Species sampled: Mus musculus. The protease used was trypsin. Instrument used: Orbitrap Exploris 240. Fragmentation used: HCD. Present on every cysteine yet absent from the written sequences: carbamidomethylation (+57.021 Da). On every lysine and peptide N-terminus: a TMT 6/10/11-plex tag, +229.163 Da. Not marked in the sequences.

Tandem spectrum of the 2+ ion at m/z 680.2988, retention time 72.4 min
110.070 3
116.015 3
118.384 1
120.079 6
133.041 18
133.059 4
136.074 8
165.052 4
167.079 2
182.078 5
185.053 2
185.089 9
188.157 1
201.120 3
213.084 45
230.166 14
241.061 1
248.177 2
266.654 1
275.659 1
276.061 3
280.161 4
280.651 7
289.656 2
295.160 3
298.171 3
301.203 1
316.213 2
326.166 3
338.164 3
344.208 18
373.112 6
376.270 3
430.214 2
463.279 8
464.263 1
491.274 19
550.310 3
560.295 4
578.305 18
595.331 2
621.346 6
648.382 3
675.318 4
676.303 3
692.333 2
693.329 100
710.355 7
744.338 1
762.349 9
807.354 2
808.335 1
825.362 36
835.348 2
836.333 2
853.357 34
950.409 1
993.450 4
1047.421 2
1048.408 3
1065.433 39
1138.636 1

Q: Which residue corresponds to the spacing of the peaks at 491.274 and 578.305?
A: The gap is 87.031, which matches serine (S), residue mass 87.032.

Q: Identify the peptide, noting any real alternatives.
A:
  NFSDCPDIY - 99%

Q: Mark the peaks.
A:
182.08  y1
295.16  y2
344.21  b1
491.27  b2
578.31  b3
693.33  b4
853.36  b5
950.41  b6
1065.43  b7
560.30  b3-H2O
675.32  b4-H2O
676.30  b4-NH3
835.35  b5-H2O
836.33  b5-NH3
1047.42  b7-H2O
1048.41  b7-NH3
316.21  a1
463.28  a2
550.31  a3
825.36  a5
185.09  PD-CO internal
213.08  PD internal
276.06  DC internal
326.17  PDI internal
373.11  DCP internal
120.08  imm(F)
133.04  imm(C(cam))
136.07  imm(Y)
230.17  tag ion

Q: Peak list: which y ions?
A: y1 and y2.

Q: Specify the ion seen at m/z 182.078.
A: Identity of m/z 182.078: y1 - the last residue (Y), charge 1+.

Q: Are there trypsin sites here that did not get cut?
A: No missed cleavages.